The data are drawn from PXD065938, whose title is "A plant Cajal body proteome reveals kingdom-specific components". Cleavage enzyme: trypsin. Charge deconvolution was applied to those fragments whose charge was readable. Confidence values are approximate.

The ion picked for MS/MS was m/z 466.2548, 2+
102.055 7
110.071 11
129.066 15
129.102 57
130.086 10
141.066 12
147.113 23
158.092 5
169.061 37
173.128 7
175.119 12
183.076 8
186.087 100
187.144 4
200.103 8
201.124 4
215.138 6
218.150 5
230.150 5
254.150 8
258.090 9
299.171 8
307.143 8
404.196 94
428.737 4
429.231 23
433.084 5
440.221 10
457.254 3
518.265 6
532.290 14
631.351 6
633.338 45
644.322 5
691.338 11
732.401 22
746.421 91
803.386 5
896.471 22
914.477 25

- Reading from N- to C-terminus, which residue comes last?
  The residue is lysine (K).

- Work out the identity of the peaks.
  y1 (147.113), y2 (307.143), y3 (404.196), y4 (532.290), y5 (633.338), y6 (746.421), b2 (186.087), b3 (299.171), y1-H2O (129.102), y1-NH3 (130.086), y7-H2O^2+ (428.737), y7-NH3^2+ (429.231), b2-NH3 (169.061), a2 (158.092), p-H2O^2+ (457.254), LT-CO internal (187.144), LT internal (215.138), TK internal (230.150), PC[Carbamidomethyl] internal (258.090)

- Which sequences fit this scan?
  GQLTKPC[Carbamidomethyl]K (prob. 0.99)